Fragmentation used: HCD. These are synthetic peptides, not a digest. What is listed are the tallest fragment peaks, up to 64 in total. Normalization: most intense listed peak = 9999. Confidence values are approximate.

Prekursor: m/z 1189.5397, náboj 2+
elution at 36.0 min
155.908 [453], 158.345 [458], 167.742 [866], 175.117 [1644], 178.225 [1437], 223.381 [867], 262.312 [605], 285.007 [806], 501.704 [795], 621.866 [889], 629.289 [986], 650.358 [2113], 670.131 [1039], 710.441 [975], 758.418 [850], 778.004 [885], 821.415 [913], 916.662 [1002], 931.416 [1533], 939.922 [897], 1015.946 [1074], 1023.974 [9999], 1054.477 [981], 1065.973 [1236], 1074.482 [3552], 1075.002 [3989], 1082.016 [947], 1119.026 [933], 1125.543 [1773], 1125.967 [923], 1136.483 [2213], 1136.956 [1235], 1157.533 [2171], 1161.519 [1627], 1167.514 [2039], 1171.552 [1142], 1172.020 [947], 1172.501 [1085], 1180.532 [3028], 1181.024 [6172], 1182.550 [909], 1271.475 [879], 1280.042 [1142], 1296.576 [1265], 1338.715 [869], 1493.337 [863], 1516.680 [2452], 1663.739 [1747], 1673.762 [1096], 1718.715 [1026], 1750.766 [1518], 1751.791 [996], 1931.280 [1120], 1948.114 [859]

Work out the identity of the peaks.
175.12 is y1, 650.36 is y5, 1182.55 is y9, 1296.58 is y10, 1516.68 is y12, 1663.74 is y13, 1750.77 is y14, 939.92 is y15^2, 1023.97 is y17^2, 1074.48 is y18^2, 931.42 is y15-17^2, 1065.97 is y18-17^2, 1180.53 is prec-18^2, 1181.02 is prec-17^2

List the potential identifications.
TETPAQSFGYNDC[+57.0215]EKSFLQR (confidence 0.99)

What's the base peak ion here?
m/z 1023.974 corresponds to y17^2, i.e. the last 17 residues (PAQSFGYNDCEKSFLQR), charge 2+.

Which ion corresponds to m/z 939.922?
m/z: 939.922 | Ion: y15^2 | Description: the last 15 residues (QSFGYNDCEKSFLQR), charge 2+